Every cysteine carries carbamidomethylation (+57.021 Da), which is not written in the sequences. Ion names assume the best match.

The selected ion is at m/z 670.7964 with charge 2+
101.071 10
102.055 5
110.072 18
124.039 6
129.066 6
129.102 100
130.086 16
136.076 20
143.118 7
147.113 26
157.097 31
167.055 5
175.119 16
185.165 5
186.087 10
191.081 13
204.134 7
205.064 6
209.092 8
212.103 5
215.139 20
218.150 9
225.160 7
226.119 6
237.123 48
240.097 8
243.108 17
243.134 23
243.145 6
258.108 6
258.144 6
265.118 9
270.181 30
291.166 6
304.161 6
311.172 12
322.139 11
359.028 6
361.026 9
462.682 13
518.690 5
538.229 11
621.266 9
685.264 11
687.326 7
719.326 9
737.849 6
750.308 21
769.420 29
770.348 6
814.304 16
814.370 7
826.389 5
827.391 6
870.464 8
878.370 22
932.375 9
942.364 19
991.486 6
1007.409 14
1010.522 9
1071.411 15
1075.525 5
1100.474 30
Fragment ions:
175.12: y1 +R
304.16: y2 +E
538.23: y4 +SM[Oxidation]
685.26: y5 +M[Oxidation]
814.30: y6 +E
942.36: y7 +Q
1071.41: y8 +E
157.10: b2 +GV
270.18: b3 +L
621.27: y5-CH4SO
750.31: y6-CH4SO
878.37: y7-CH4SO
462.68: y7-H2O^2+
1007.41: y8-CH4SO
826.39: b8-CH4SO
129.10: a2
101.07: Q immonium
102.06: E immonium
Possible identities: {"GVLEQEM[Oxidation]SM[Oxidation]ER": 0.99}
PTMs: oxidation on M7 and oxidation on M9 | Calculated mass: 1339.5748 Da | Precursor mass error: +2.6 ppm | Share of listed intensity explained: 41% | Taxon: Methanothermobacter thermautotrophicus | Observed mass: 1339.578 Da | Stretches of unproven order: G1-V2, S8-M9

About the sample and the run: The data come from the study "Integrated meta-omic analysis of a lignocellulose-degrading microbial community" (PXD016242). A cellulose-degrading, methane-producing microbial consortium (SEM1b) enriched from a biogas reactor was grown on spruce cellulose and sampled over its life cycle at eight time points in triplicate flasks. Metaproteomics, with metatranscriptomics and metabolomics, was used to estimate absolute protein and RNA levels and protein-to-RNA ratios per population over time. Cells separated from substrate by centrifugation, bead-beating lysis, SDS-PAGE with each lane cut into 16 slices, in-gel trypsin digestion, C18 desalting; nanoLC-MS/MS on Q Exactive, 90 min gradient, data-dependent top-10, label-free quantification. Conditions of this sample: organism: SEM1b microbial consortium (Ruminiclostridium thermocellum, Coprothermobacter proteolyticus, Methanothermobacter thermautotrophicus and others); material: cells from culture; medium: spruce cellulose medium; time: 38 h. The digestion used trypsin. The mass spectrometer used was Q Exactive, with HCD as the fragmentation method.